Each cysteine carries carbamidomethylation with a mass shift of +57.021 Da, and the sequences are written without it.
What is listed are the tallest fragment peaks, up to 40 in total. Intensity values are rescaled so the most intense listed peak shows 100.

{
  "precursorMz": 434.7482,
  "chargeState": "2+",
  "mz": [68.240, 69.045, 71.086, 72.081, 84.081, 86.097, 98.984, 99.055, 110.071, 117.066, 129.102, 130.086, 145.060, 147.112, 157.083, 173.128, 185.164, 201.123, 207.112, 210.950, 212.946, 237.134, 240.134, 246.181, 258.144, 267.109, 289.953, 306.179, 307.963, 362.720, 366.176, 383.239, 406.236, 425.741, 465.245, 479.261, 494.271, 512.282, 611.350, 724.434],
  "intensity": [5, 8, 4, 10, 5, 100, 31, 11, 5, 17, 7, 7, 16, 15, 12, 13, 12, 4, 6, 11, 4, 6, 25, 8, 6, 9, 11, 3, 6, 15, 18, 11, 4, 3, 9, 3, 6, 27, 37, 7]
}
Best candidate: GSLVEHVK - 99%
Modified residues: none; Chemical formula: C38H65N11O12; Error: +0.5 ppm; Bonds covered: 7 of 7; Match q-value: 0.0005; Precursor neutral mass: 867.482 Da
Ion assignments: Imm-V 72.081, Imm-K-NH3 84.081, Imm-L/I 86.097, Imm-H 110.071, a2+ 117.066, y1-H2O+ 129.102, y1-NH3+ 130.086, b2+ 145.060, y1+ 147.112, SL-CO internal 173.128, SL internal 201.123, HV internal 237.134, b3-H2O+ 240.134, y2+ 246.181, b3+ 258.144, EH internal 267.109, y5++ 306.179, y6++ 362.720, VEH internal 366.176, y3+ 383.239, y7++ 406.236, precursor-H2O++ 425.741, VEHV internal 465.245, LVEH internal 479.261, y4-H2O+ 494.271, y4+ 512.282, y5+ 611.350, y6+ 724.434

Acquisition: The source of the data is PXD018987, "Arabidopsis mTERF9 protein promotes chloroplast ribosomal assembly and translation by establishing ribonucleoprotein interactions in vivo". Sample from Arabidopsis thaliana. Peptides were generated by digestion with trypsin. Instrument used: Q Exactive.